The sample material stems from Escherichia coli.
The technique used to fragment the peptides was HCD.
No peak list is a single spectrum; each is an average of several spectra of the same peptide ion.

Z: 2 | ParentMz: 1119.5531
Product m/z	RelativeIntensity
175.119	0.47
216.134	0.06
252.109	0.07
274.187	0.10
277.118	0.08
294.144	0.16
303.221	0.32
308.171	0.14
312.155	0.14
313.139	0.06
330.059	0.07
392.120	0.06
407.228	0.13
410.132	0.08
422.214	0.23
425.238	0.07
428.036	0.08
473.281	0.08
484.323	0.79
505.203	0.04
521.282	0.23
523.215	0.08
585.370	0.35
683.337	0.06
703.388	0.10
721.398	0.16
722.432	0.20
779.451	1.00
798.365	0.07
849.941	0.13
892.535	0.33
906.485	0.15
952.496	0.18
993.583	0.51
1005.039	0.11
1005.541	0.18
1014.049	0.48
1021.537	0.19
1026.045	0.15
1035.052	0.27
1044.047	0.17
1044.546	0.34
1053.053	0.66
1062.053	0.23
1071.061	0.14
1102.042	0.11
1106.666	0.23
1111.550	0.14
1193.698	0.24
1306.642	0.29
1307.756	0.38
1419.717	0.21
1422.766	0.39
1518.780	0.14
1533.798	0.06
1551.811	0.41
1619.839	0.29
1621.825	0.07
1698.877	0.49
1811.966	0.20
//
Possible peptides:
* MS[Phospho]KIFEDNSLTIGHTPLVR 0.99
PTMs: phosphorylation on S2
Calculated mass: 2237.0916 Da
Share of listed intensity explained: 49%
Protein: Cysteine synthase A (cysK, P0ABK5)
Location: 1-19
Protein's organism: Escherichia coli
Order not shown by the fragments: M1-K3, D7-N8, P16-L17
Explained peaks: {"y1": 175.119, "y2": 274.187, "internal-FE": 277.118, "internal-IGH": 308.171, "y4": 484.323, "y5": 585.370, "y6": 722.432, "y7": 779.451, "y15++": 849.941, "y8": 892.535, "y16++": 906.485, "y9": 993.583, "y18-H3PO4++": 1005.039, "y18-H3PO4++ iso1": 1005.541, "y10": 1106.666, "y11": 1193.698, "y13": 1422.766, "y14-H2O": 1533.798, "y14": 1551.811, "y15": 1698.877, "y16": 1811.966}